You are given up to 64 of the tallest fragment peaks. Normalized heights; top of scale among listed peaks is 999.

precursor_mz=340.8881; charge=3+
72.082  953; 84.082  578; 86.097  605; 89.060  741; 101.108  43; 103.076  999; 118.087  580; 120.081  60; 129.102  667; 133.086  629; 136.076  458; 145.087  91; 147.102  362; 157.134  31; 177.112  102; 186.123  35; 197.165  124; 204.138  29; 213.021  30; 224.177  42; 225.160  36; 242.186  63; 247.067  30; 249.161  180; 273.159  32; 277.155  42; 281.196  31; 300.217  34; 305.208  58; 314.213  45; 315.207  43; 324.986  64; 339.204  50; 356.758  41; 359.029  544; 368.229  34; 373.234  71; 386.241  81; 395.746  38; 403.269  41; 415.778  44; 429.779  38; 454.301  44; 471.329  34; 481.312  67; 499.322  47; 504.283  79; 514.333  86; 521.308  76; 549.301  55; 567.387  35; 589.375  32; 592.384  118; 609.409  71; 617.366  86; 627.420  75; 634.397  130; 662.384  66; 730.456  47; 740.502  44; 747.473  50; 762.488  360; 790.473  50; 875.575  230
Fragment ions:
118.087: y1 +V
242.186: b2 +KL
386.241: b4 +SG
514.333: b5 +K
627.420: b6 +L
314.213: b6²⁺
790.473: b7 +Y
395.746: b7²⁺
224.177: b2-H2O
225.160: b2-NH3
368.229: b4-H2O
249.161: b5-NH3²⁺
609.409: b6-H2O
305.208: b6-H2O²⁺
101.108: a1
762.488: a7
273.159: internal-SGK
72.082: V immonium
84.082: K-NH3 immonium
86.097: L/I immonium
136.076: Y immonium
Best candidate: KLSGKLYLV, 99%
Calculated mass: 1019.6379 Da; Bonds covered: 6 of 8; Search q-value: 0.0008; Residues the ladder does not order: K1-L2, S3-G4

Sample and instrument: Species: Homo sapiens. The sample: extract: MHC class I immunoprecipitated peptides. There was no protease digestion in this experiment. Note that the instrument was orbitrap.